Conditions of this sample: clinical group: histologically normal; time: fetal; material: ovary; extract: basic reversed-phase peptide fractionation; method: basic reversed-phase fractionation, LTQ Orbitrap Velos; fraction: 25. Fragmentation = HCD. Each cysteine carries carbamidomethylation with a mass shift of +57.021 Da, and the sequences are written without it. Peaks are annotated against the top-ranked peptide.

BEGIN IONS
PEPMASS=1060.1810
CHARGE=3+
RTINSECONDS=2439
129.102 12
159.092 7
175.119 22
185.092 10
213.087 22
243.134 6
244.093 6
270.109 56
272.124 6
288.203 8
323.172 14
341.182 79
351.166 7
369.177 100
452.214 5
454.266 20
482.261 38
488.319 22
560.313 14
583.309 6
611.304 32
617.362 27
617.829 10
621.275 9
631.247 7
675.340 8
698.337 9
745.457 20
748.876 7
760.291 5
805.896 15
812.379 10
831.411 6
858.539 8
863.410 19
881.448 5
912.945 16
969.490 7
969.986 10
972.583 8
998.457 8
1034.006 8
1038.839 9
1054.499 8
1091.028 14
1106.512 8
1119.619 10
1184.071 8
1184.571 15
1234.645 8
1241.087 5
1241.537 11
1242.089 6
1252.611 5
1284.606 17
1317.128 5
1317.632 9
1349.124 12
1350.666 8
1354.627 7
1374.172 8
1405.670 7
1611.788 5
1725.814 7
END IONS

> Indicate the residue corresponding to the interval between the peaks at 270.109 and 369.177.
The spacing comes out at 99.068. That corresponds to valine (V), residue mass 99.068.

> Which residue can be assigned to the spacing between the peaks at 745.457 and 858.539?
The two peaks differ by 113.082; this matches leucine or isoleucine (L/I), residue mass 113.084.

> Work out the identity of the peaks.
- imm. W, 159.092
- y_1, 175.119
- a_2, 185.092
- b_2, 213.087
- internal-IE, 243.134
- internal-NE, 244.093
- b_3, 270.109
- internal-DGV, 272.124
- y_2, 288.203
- a_4, 341.182
- b_4-18, 351.166
- b_4, 369.177
- a_5, 454.266
- b_5, 482.261
- y_4, 488.319
- y_9^2+, 560.313
- a_6, 583.309
- b_6, 611.304
- y_5, 617.362
- y_10^2+, 617.829
- y_11^2+, 675.340
- b_7, 698.337
- y_6, 745.457
- y_12^2+, 748.876
- y_13^2+, 805.896
- b_8, 812.379
- y_14-64^2+, 831.411
- y_7, 858.539
- y_14^2+, 863.410
- y_15^2+, 912.945
- y_16^2+, 969.490
- y_16^2+ isotope, 969.986
- y_8, 972.583
- b_9, 998.457
- y_17^2+, 1034.006
- precursor-64^3+, 1038.839
- precursor-17^3+, 1054.499
- y_18^2+, 1091.028
- y_9, 1119.619
- y_19^2+, 1184.071
- y_19^2+ isotope, 1184.571
- y_10, 1234.645
- y_20^2+, 1241.087
- b_11, 1241.537
- y_21-64^2+, 1252.611
- y_21^2+, 1284.606
- y_22-64^2+, 1317.128
- y_22-64^2+ isotope, 1317.632
- y_22^2+, 1349.124
- b_12, 1354.627
- y_23^2+, 1405.670
- y_14, 1725.814

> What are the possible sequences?
1. PDGVIESNWNEIVDNFDDM[+15.9949]NLKESLLR | 99%

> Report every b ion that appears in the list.
b2, b3, b4, b5, b6, b7, b8, b9, b11 and b12.

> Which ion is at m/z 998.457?
Identity of m/z 998.457: b_9 - the first 9 residues (PDGVIESNW), charge 1+.